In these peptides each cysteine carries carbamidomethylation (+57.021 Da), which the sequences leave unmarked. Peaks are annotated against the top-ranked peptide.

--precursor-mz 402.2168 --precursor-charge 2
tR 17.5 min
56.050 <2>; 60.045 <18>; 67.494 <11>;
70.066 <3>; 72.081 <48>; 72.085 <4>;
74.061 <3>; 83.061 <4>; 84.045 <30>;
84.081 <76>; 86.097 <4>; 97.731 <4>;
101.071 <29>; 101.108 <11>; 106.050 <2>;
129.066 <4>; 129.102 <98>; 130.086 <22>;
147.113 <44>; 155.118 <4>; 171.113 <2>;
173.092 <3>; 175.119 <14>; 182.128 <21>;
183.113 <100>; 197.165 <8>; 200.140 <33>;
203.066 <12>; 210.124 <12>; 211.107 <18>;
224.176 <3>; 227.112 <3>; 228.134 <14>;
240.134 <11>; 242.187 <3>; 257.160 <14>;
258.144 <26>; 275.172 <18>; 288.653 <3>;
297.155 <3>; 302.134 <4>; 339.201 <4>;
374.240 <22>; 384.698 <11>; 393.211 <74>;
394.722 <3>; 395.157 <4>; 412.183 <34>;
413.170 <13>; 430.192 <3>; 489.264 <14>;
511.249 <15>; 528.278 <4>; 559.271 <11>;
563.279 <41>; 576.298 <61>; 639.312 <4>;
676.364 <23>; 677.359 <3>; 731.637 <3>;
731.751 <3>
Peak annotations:
m/z 147.113: y1 +K
m/z 275.172: y2 +Q
m/z 374.240: y3 +V
m/z 489.264: y4 +D
m/z 576.298: y5 +S
m/z 288.653: y5²⁺
m/z 228.134: b2 +QV
m/z 430.192: b4 +SD
m/z 129.102: y1-H2O
m/z 130.086: y1-NH3
m/z 257.160: y2-H2O
m/z 258.144: y2-NH3
m/z 559.271: y5-NH3
m/z 210.124: b2-H2O
m/z 211.107: b2-NH3
m/z 297.155: b3-H2O
m/z 412.183: b4-H2O
m/z 413.170: b4-NH3
m/z 511.249: b5-H2O
m/z 639.312: b6-H2O
m/z 101.071: a1
m/z 200.140: a2
m/z 393.211: p-H2O²⁺
m/z 203.066: internal-SD
m/z 302.134: internal-VSD
m/z 60.045: imm. S
m/z 72.081: imm. V
m/z 84.045: imm. Q-NH3
m/z 84.081: imm. K-NH3
m/z 101.108: imm. K
Peptide candidates: {"QVSDVQK": 0.99}
Modifications: none
Chemical formula: C33H58N10O13
Monoisotopic mass: 802.4185 Da
Mass error: +0.7 ppm
Intensity explained: 72%
Bonds covered: 5 of 6
Species: Homo sapiens
Observed mass: 802.419 Da
Residues whose order the peaks leave open: Q1-V2

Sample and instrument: The specimen is from Homo sapiens. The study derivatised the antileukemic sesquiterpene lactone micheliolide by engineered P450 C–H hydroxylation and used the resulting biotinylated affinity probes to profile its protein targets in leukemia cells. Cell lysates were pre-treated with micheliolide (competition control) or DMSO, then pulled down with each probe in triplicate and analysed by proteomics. The sample: strain: M9-ENL1; material: cell lysate; extract: neutravidin pull-down with biotinylated micheliolide probe. Proteins were digested with trypsin. Instrument: Q Exactive Plus (fragmentation by HCD).